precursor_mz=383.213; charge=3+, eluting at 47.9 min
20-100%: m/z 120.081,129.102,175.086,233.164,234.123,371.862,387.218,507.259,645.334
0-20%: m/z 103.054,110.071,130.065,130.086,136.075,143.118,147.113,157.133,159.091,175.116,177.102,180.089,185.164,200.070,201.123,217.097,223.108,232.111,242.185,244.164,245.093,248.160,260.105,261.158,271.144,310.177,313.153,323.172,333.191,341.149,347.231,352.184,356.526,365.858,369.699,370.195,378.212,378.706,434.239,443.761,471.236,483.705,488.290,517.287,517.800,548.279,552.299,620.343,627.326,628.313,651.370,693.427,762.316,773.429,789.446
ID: NFIKPNTWK (confident, 99%)
Mods: none; Explained intensity: 63%; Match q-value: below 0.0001; Neutral mass: 1146.617 Da; Residues whose order the peaks leave open: N1-F2
Assigned peaks:
147.11	y1
333.19	y2
434.24	y3
548.28	y4
645.33	y5
323.17	y5^2+
773.43	y6
387.22	y6^2+
443.76	y7^2+
129.10	y1-H2O
130.09	y1-NH3
627.33	y5-H2O
628.31	y5-NH3
378.21	y6-H2O^2+
378.71	y6-NH3^2+
245.09	b2-NH3
234.12	a2
233.16	FI-CO internal
242.19	IK internal
261.16	FI internal
120.08	imm. F
159.09	imm. W

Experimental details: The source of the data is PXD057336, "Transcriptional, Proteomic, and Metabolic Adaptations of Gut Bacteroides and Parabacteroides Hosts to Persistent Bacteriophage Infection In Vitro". Protease: trypsin. The instrument in this experiment was Orbitrap Exploris 480; ions were fragmented by HCD.